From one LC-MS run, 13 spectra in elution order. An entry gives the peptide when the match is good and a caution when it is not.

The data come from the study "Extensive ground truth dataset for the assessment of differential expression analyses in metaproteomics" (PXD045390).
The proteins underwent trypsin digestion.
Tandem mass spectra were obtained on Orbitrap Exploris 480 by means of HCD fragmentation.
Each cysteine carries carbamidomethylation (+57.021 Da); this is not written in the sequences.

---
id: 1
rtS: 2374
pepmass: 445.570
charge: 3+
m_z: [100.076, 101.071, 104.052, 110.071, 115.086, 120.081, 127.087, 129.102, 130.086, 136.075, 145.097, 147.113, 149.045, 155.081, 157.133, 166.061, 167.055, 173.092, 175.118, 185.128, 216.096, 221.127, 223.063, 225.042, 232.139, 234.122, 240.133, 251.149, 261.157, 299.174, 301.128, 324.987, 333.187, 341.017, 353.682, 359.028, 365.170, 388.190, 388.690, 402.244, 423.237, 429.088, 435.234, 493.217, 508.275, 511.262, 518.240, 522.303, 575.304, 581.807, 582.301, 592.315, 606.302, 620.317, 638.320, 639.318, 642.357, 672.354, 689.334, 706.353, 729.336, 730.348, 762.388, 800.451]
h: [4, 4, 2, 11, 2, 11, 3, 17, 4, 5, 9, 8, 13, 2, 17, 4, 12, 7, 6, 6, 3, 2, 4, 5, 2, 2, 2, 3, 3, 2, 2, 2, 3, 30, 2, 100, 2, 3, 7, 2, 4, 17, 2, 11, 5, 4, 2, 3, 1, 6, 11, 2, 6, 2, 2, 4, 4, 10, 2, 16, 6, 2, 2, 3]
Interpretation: ATFSQKPAEVEK
Estimated probability: 90%
Lower-ranked matches: n/a
Calculated monoisotopic mass: 1333.6878 Da
Cleavages seen: 6 of 11
Annotated peaks:
| m/z | ion |
|---|---|
| 147.11 | y_1 |
| 575.30 | y_5 |
| 672.35 | y_6 |
| 800.45 | y_7 |
| 508.28 | y_9^2 |
| 581.81 | y_10^2 |
| 173.09 | b_2 |
| 129.10 | y_1-H2O |
| 130.09 | y_1-NH3 |
| 155.08 | b_2-H2O |
| 145.10 | a_2 |
| 101.07 | imm(Q) |
| 120.08 | imm(F) |
Probably co-isolated: AARPDAM[Oxidation]ICTGR, 3+, precursor 445.55. Ions: y_1 175.12, y_2 232.14, y_3 333.19, y_4 493.22, b_5 511.26, b_6 582.30, y_5 606.30, b_7 729.34

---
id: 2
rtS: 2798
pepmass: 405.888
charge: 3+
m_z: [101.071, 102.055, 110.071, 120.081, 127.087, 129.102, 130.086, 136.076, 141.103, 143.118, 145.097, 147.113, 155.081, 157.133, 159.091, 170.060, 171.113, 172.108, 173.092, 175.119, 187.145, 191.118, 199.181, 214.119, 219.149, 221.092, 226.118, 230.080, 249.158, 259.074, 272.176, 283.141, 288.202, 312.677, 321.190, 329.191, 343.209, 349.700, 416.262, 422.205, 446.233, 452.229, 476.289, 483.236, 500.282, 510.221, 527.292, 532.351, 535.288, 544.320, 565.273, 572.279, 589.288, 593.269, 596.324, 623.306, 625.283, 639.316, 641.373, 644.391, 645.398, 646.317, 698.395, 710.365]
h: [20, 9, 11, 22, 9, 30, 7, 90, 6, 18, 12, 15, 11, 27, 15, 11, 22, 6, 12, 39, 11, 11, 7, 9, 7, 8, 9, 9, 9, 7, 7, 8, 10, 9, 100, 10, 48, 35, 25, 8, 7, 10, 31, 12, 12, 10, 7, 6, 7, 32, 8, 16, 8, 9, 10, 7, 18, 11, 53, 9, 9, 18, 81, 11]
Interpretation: KSFIPANDPAR
Estimated probability: 90%
Lower-ranked matches: n/a
Calculated monoisotopic mass: 1214.6408 Da
Cleavages seen: 4 of 10
Annotated peaks:
| m/z | ion |
|---|---|
| 175.12 | y_1 |
| 343.21 | y_3 |
| 172.11 | y_3^2 |
| 572.28 | y_5 |
| 476.29 | b_4 |
| 120.08 | imm(F) |

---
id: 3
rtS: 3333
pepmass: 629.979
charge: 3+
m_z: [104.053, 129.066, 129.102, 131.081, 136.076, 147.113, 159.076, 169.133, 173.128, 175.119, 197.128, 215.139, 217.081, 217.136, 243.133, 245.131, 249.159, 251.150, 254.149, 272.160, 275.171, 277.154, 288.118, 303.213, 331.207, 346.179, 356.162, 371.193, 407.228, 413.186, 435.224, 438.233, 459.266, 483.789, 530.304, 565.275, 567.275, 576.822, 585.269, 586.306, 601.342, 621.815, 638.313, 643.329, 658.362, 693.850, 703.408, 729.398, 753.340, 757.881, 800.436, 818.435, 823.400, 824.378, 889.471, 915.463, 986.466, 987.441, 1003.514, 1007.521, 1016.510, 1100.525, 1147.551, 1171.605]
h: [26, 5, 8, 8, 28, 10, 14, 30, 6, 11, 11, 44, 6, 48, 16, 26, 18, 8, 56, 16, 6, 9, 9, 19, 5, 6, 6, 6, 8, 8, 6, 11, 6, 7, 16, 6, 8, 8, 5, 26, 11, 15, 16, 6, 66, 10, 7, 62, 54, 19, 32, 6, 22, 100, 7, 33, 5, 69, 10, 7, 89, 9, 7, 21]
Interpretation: EIMGATNPANADEGTIRK
Estimated probability: 99%
Lower-ranked matches: n/a
Calculated monoisotopic mass: 1886.9156 Da
Cleavages seen: 11 of 17
Annotated peaks:
| m/z | ion |
|---|---|
| 147.11 | y_1 |
| 303.21 | y_2 |
| 703.41 | y_6 |
| 818.44 | y_7 |
| 889.47 | y_8 |
| 1003.51 | y_9 |
| 1171.61 | y_11 |
| 586.31 | y_11^2 |
| 643.33 | y_12^2 |
| 693.85 | y_13^2 |
| 757.88 | y_15^2 |
| 823.40 | y_16^2 |
| 243.13 | b_2 |
| 129.10 | y_1-H2O |
| 356.16 | b_3-H2O |
| 413.19 | b_4-H2O |
| 585.27 | b_6-H2O |
| 215.14 | a_2 |
| 346.18 | a_3 |
| 254.15 | internal-GTI-H2O |
| 272.16 | internal-GTI |
| 288.12 | internal-EGT |
| 104.05 | imm(M) |
Probably co-isolated: LMTDAAGAAQGVR, 2+, precursor 630.82. Ions: y_1 175.12, b_2 245.13, y_3 331.21, y_4 459.27, y_5 530.30, y_6 601.34, y_7 658.36, y_8 729.40, y_9 800.44, y_10 915.46, y_11 1016.51, y_12 1147.55

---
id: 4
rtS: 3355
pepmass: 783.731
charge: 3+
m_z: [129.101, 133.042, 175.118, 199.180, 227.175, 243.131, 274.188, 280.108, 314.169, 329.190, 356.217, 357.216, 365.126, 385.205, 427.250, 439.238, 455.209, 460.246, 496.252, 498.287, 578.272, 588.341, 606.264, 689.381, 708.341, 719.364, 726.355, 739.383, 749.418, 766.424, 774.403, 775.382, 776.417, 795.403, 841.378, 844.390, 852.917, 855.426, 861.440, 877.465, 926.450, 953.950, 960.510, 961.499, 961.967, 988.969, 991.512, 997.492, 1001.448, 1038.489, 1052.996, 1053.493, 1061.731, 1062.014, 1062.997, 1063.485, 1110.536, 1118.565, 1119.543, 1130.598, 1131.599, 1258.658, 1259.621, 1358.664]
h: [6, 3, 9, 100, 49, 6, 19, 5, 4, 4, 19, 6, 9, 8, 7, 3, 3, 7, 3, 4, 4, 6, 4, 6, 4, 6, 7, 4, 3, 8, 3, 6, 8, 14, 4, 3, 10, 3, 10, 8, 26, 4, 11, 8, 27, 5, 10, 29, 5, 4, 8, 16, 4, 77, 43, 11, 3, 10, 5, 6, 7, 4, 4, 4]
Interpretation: IIEAAFDNRDNVNTSTKGEVR
Estimated probability: 99%
Lower-ranked matches: n/a
Calculated monoisotopic mass: 2348.1721 Da
Cleavages seen: 16 of 20
Annotated peaks:
| m/z | ion |
|---|---|
| 175.12 | y_1 |
| 274.19 | y_2 |
| 460.25 | y_4 |
| 588.34 | y_5 |
| 689.38 | y_6 |
| 776.42 | y_7 |
| 877.47 | y_8 |
| 439.24 | y_8^2 |
| 991.51 | y_9 |
| 496.25 | y_9^2 |
| 795.40 | y_14^2 |
| 852.92 | y_15^2 |
| 926.45 | y_16^2 |
| 961.97 | y_17^2 |
| 997.49 | y_18^2 |
| 1062.01 | y_19^2 |
| 708.34 | y_19^3 |
| 1118.57 | y_20^2 |
| 227.18 | b_2 |
| 356.22 | b_3 |
| 427.25 | b_4 |
| 498.29 | b_5 |
| 1259.62 | b_11 |
| 1358.66 | b_12 |
| 1038.49 | b_19^2 |
| 844.39 | y_15-NH3^2 |
| 988.97 | y_18-NH3^2 |
| 1053.00 | y_19-H2O^2 |
| 1053.49 | y_19-NH3^2 |
| 199.18 | a_2 |
| 243.13 | internal-IE |
| 314.17 | internal-IEA |
| 385.21 | internal-IEAA |

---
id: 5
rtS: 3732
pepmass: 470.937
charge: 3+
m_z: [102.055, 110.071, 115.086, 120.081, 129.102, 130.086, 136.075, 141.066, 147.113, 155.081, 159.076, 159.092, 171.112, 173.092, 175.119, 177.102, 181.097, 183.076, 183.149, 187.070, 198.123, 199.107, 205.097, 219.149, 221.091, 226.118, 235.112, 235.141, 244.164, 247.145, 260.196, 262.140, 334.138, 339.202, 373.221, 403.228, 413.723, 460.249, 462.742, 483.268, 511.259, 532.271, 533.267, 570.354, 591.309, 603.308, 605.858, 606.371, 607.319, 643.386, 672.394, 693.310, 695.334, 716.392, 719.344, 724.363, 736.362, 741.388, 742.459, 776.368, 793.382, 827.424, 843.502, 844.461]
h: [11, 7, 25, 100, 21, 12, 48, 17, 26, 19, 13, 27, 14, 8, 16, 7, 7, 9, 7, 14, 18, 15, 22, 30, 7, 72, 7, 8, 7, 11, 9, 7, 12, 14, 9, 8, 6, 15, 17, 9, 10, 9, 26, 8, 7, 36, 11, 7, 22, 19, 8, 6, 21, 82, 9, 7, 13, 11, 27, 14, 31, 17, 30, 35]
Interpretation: EAATRPISDPLLK
Estimated probability: 90%
Lower-ranked matches: n/a
Calculated monoisotopic mass: 1409.7878 Da
Cleavages seen: 5 of 12
Annotated peaks:
| m/z | ion |
|---|---|
| 147.11 | y_1 |
| 260.20 | y_2 |
| 672.39 | y_6 |
| 605.86 | y_11^2 |
| 413.72 | b_8^2 |
| 129.10 | y_1-H2O |
| 130.09 | y_1-NH3 |
| 183.08 | b_2-H2O |
| 511.26 | b_5-H2O |
| 102.06 | a_1 |
| 173.09 | a_2 |
Probably co-isolated: FGEFSPTR, 2+, precursor 470.73. Ions: y_1 175.12, b_2 205.10, b_3 334.14, y_3 373.22, y_4 460.25, y_5 607.32, y_6 736.36, y_7 793.38

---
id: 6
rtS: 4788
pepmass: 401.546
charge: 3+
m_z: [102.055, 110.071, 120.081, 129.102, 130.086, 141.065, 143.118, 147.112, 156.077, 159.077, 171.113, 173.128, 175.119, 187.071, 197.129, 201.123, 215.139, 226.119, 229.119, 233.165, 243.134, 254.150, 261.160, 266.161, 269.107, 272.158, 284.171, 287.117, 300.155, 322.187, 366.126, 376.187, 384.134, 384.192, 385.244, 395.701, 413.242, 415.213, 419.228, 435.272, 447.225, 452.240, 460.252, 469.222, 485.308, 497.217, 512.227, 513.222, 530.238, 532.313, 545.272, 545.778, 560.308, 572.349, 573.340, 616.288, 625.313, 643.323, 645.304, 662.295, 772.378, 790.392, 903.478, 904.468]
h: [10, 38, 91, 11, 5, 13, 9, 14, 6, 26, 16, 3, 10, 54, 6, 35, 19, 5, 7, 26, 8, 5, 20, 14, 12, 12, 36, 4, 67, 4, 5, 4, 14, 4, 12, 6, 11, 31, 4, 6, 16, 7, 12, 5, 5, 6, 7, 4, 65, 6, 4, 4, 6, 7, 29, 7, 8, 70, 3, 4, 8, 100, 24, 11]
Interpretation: IGEIFIDMHK
Estimated probability: 50%
Lower-ranked matches: LGEIFIDMHK, probability 50%
Mass alone cannot separate the I and L versions.
Annotated peaks for the leading candidate:
| m/z | ion |
|---|---|
| 147.11 | y_1 |
| 284.17 | y_2 |
| 415.21 | y_3 |
| 530.24 | y_4 |
| 643.32 | y_5 |
| 790.39 | y_6 |
| 395.70 | y_6^2 |
| 903.48 | y_7 |
| 452.24 | y_7^2 |
| 545.27 | y_9^2 |
| 171.11 | b_2 |
| 300.16 | b_3 |
| 413.24 | b_4 |
| 560.31 | b_5 |
| 129.10 | y_1-H2O |
| 130.09 | y_1-NH3 |
| 266.16 | y_2-H2O |
| 512.23 | y_4-H2O |
| 625.31 | y_5-H2O |
| 772.38 | y_6-H2O |
| 143.12 | a_2 |
| 272.16 | a_3 |
| 385.24 | a_4 |
| 532.31 | a_5 |
| 159.08 | internal-GE-CO |
| 187.07 | internal-GE |
| 201.12 | internal-ID-CO |
| 215.14 | internal-EI-CO |
| 229.12 | internal-ID |
| 233.17 | internal-IF-CO |
| 243.13 | internal-EI |
| 261.16 | internal-IF |
| 269.11 | internal-MH |
| 376.19 | internal-FID |
| 384.13 | internal-DMH |
| 447.23 | internal-GEIF |
| 497.22 | internal-IDMH |
| 102.06 | imm(E) |
| 110.07 | imm(H) |
| 120.08 | imm(F) |
| 545.78 | y_9^2 M+1 |

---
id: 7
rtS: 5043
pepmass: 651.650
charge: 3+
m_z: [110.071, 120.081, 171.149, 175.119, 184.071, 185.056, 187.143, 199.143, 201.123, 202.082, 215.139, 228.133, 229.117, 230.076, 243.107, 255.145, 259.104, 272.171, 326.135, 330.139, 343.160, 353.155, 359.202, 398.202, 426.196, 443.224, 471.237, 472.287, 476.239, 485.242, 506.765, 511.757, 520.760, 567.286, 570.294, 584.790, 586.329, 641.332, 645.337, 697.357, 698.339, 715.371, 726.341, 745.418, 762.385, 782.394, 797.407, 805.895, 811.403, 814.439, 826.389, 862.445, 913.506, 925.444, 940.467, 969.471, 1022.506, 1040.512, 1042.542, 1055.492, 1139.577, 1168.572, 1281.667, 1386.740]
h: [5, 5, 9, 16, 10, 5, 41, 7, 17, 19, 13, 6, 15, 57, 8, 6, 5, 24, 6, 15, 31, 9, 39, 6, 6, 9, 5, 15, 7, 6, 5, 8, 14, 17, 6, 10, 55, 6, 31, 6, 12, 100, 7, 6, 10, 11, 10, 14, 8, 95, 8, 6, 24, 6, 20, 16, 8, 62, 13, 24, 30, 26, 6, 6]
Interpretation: NDLSGNAILDGTHPEMIR
Estimated probability: 90%
Lower-ranked matches: n/a
Calculated monoisotopic mass: 1951.9422 Da
Cleavages seen: 10 of 17
Annotated peaks:
| m/z | ion |
|---|---|
| 175.12 | y_1 |
| 645.34 | y_5 |
| 782.39 | y_6 |
| 940.47 | y_8 |
| 1055.49 | y_9 |
| 1168.57 | y_10 |
| 584.79 | y_10^2 |
| 1281.67 | y_11 |
| 641.33 | y_11^2 |
| 762.39 | y_14^2 |
| 805.90 | y_15^2 |
| 862.45 | y_16^2 |
| 230.08 | b_2 |
| 343.16 | b_3 |
| 326.14 | b_3-NH3 |
| 202.08 | a_2 |
| 243.11 | internal-GNA |
| 259.10 | internal-SGN |
| 330.14 | internal-SGNA |
| 110.07 | imm(H) |
Probably co-isolated: TIGGHTPFTGAVVENLSPR, 3+, precursor 651.68. Ions: b_2 215.14, y_2 272.17, y_3 359.20, y_4 472.29, b_6 567.29, y_5 586.33, y_6 715.37, b_8 811.40, y_7 814.44, y_8 913.51, b_10 969.47, b_11 1040.51, b_12 1139.58, y_13 1386.74

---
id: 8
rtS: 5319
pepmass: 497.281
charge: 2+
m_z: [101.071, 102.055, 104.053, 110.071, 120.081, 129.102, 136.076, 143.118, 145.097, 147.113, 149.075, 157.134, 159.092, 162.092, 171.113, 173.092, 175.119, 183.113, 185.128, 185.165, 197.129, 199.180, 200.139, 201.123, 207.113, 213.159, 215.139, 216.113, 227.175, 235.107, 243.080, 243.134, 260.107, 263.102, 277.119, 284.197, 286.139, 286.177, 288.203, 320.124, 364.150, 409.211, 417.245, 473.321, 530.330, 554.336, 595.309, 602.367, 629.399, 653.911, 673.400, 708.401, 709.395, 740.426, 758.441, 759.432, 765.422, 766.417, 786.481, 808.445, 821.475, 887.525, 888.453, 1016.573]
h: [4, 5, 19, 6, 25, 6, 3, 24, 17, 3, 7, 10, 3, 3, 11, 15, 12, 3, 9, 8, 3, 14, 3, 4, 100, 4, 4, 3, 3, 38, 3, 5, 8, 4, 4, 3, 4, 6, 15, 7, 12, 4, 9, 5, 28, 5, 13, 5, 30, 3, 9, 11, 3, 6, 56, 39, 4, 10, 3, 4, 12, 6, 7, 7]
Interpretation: TALISVFDK
Estimated probability: 45%
Lower-ranked matches: TALLSVFDK, probability 45%
Mass alone cannot separate the I and L versions.
Annotated peaks for the leading candidate:
| m/z | ion |
|---|---|
| 147.11 | y_1 |
| 409.21 | y_3 |
| 595.31 | y_5 |
| 708.40 | y_6 |
| 821.48 | y_7 |
| 173.09 | b_2 |
| 286.18 | b_3 |
| 129.10 | y_1-H2O |
| 145.10 | a_2 |
| 120.08 | imm(F) |
Probably co-isolated: MQVIETLAEGLKR, 3+, precursor 496.61. Ions: y_1 175.12, b_2 260.11, y_4 473.32, y_5 602.37, y_6 673.40, y_7 786.48, y_9 1016.57

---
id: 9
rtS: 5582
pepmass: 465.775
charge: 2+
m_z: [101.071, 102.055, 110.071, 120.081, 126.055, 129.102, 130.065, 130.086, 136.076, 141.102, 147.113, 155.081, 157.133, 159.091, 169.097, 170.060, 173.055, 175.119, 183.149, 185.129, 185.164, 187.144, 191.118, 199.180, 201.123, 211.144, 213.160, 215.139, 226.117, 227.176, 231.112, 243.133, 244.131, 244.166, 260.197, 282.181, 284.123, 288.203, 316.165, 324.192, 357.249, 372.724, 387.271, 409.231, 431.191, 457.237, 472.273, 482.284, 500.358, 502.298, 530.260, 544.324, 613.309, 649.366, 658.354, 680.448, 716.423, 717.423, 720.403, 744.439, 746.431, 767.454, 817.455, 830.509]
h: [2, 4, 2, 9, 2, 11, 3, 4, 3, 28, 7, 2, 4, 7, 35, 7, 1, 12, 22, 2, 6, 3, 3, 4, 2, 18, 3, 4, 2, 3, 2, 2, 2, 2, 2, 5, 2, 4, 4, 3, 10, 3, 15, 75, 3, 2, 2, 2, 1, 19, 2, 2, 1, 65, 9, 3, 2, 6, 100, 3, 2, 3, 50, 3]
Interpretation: LPAFDVLR
Estimated probability: 99%
Lower-ranked matches: n/a
Calculated monoisotopic mass: 929.5335 Da
Cleavages seen: 7 of 7
Annotated peaks:
| m/z | ion |
|---|---|
| 175.12 | y_1 |
| 288.20 | y_2 |
| 387.27 | y_3 |
| 502.30 | y_4 |
| 649.37 | y_5 |
| 720.40 | y_6 |
| 817.46 | y_7 |
| 409.23 | y_7^2 |
| 211.14 | b_2 |
| 282.18 | b_3 |
| 183.15 | a_2 |
| 141.10 | internal-PA-CO |
| 169.10 | internal-PA |
| 185.16 | internal-VL-CO |
| 213.16 | internal-VL |
| 316.17 | internal-PAF |
| 431.19 | internal-PAFD |
| 530.26 | internal-PAFDV |
| 120.08 | imm(F) |

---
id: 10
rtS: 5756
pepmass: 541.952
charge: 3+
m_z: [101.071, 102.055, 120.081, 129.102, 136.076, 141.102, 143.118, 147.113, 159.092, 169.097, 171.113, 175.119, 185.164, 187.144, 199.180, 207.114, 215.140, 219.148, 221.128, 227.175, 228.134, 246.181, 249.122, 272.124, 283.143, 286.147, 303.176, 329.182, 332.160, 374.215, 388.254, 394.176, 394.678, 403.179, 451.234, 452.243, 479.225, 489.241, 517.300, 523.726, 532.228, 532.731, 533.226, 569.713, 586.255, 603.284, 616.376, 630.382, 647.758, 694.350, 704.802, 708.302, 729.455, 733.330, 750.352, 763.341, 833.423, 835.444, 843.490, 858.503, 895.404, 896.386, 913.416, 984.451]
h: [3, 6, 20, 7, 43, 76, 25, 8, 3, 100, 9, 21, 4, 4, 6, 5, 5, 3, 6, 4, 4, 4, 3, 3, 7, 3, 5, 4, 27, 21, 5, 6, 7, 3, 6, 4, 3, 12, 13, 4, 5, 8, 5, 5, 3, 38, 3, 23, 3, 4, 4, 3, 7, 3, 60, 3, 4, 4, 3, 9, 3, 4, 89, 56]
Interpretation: INTMGTYNVIEAAVK
Estimated probability: 90%
Lower-ranked matches: n/a
Calculated monoisotopic mass: 1622.8338 Da
Cleavages seen: 9 of 14
Annotated peaks:
| m/z | ion |
|---|---|
| 147.11 | y_1 |
| 246.18 | y_2 |
| 388.25 | y_4 |
| 517.30 | y_5 |
| 630.38 | y_6 |
| 729.46 | y_7 |
| 843.49 | y_8 |
| 228.13 | b_2 |
| 329.18 | b_3 |
| 895.40 | b_8 |
| 129.10 | y_1-H2O |
| 763.34 | b_7-H2O |
| 102.06 | imm(E) |
| 136.08 | imm(Y) |

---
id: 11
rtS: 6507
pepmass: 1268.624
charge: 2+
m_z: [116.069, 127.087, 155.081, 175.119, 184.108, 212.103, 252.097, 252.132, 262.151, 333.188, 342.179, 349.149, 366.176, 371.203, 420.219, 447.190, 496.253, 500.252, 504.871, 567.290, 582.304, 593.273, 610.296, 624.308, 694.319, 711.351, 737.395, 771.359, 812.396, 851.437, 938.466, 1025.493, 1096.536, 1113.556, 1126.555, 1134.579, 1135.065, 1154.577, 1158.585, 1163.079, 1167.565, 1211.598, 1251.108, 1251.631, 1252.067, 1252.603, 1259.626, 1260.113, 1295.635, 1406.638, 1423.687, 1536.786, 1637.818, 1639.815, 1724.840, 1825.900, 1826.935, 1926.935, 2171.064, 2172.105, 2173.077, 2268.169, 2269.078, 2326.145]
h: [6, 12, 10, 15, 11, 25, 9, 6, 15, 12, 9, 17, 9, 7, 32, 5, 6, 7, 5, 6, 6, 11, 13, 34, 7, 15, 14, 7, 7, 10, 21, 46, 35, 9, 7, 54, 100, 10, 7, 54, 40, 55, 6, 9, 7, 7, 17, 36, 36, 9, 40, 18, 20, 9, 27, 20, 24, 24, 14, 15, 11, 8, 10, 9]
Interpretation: NPGPPFTTSTLQQAASSNLGFSASR
Estimated probability: 99%
Lower-ranked matches: n/a
Calculated monoisotopic mass: 2535.2354 Da
Cleavages seen: 23 of 24
Annotated peaks:
| m/z | ion |
|---|---|
| 175.12 | y_1 |
| 262.15 | y_2 |
| 333.19 | y_3 |
| 420.22 | y_4 |
| 567.29 | y_5 |
| 624.31 | y_6 |
| 737.40 | y_7 |
| 851.44 | y_8 |
| 938.47 | y_9 |
| 1025.49 | y_10 |
| 1096.54 | y_11 |
| 1167.57 | y_12 |
| 1295.64 | y_13 |
| 1423.69 | y_14 |
| 1536.79 | y_15 |
| 1637.82 | y_16 |
| 1724.84 | y_17 |
| 1825.90 | y_18 |
| 1926.94 | y_19 |
| 2171.06 | y_21 |
| 1134.58 | y_22^2 |
| 1163.08 | y_23^2 |
| 1211.60 | y_24^2 |
| 212.10 | b_2 |
| 366.18 | b_4 |
| 610.30 | b_6 |
| 711.35 | b_7 |
| 812.40 | b_8 |
| 1113.56 | b_11 |
| 1154.58 | y_23-NH3^2 |
| 252.10 | b_3-NH3 |
| 349.15 | b_4-NH3 |
| 593.27 | b_6-NH3 |
| 694.32 | b_7-NH3 |
| 184.11 | a_2 |
| 582.30 | a_6 |
| 1259.63 | precursor-H2O^2 |
| 1260.11 | precursor-NH3^2 |
| 127.09 | internal-PG-CO |
| 155.08 | internal-PG |
| 252.13 | internal-PGP |
| 342.18 | internal-PPF |
| 496.25 | internal-PGPPF |

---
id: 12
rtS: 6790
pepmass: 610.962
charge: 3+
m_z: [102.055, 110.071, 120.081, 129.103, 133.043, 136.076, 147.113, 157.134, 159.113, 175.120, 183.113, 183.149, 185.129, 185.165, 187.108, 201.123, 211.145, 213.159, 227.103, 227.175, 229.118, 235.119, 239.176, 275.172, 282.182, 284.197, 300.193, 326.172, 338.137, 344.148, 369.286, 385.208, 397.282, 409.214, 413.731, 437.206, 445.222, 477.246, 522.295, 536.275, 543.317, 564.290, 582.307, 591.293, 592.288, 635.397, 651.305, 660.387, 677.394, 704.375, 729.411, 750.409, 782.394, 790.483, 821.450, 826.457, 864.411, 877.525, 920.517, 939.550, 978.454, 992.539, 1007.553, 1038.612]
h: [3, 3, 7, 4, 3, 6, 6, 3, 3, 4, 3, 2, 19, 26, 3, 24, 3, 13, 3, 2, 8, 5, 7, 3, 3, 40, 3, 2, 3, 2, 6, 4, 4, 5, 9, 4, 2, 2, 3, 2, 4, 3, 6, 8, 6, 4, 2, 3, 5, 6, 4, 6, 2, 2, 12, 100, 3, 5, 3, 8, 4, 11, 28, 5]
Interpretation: EPEVVDLANCLNAMGAK
Estimated probability: 90%
Lower-ranked matches: n/a
Calculated monoisotopic mass: 1829.8652 Da
Cleavages seen: 9 of 16
Annotated peaks:
| m/z | ion |
|---|---|
| 147.11 | y_1 |
| 275.17 | y_3 |
| 477.25 | y_5 |
| 591.29 | y_6 |
| 704.38 | y_7 |
| 864.41 | y_8 |
| 978.45 | y_9 |
| 227.10 | b_2 |
| 782.39 | b_7 |
| 129.10 | y_1-H2O |
| 201.12 | y_2-NH3 |
| 338.14 | b_3-H2O |
| 437.21 | b_4-H2O |
| 536.28 | b_5-H2O |
| 651.31 | b_6-H2O |
| 102.06 | a_1 |
| 133.04 | imm(C(cam)) |
Probably co-isolated: LVSVADLIAYR, 2+, precursor 610.35. Ions: y_1 175.12, b_2 213.16, b_3 300.19, y_7 821.45, y_8 920.52, y_9 1007.55

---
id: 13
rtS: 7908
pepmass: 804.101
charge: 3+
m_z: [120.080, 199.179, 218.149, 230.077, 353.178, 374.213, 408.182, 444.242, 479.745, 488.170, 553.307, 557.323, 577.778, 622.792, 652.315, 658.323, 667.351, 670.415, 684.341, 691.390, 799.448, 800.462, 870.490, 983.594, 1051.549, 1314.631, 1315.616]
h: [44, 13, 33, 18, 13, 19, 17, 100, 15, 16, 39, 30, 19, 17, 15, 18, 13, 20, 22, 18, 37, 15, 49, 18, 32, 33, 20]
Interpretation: IGPLFANDADSAAALLAELIPEAK
Estimated probability: 90%
Lower-ranked matches: n/a
Calculated monoisotopic mass: 2409.2791 Da
Cleavages seen: 8 of 23
Annotated peaks:
| m/z | ion |
|---|---|
| 218.15 | y_2 |
| 444.24 | y_4 |
| 557.32 | y_5 |
| 670.42 | y_6 |
| 799.45 | y_7 |
| 870.49 | y_8 |
| 983.59 | y_9 |
| 1314.63 | b_14 |
| 230.08 | internal-ND |
| 120.08 | imm(F) |